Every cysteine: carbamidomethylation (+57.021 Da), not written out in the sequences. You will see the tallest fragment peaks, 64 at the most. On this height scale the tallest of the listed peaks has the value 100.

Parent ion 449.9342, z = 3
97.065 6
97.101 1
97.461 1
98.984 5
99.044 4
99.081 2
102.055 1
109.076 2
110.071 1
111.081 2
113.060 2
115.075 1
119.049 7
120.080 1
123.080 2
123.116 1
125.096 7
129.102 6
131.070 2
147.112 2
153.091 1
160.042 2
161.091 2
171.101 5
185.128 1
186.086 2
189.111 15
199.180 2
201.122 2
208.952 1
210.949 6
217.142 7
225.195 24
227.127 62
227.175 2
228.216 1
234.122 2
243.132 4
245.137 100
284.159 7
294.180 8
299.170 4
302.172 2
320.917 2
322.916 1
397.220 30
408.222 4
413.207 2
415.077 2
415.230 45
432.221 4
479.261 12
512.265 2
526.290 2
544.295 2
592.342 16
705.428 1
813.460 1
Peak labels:
| m/z | ion |
|---|---|
| 102.055 | imm E |
| 120.080 | imm F |
| 129.102 | y(1)-H2O |
| 147.112 | y(1) |
| 161.091 | a(2) |
| 284.159 | b(3)-H2O |
| 294.180 | y(2) |
| 302.172 | b(3) |
| 408.222 | y(3) |
| 479.261 | y(4) |
| 526.290 | b(5)-H2O |
| 544.295 | b(5) |
| 592.342 | y(5) |
| 705.428 | y(6) |
Suggested sequence: TSLLEVILANFK
Assignment confidence: very likely
Lower-ranked matches: n/a
Modifications: none
Chemical formula: C63H106N14O18
Mass error: -0.1 ppm
Matched intensity: 15%
Bond coverage: 8 of 11
Residues whose order the peaks leave open: T1-L3, L4-E5

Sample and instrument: Species in the dataset: Aedes aegypti and Dengue virus. Digestion was done with trypsin.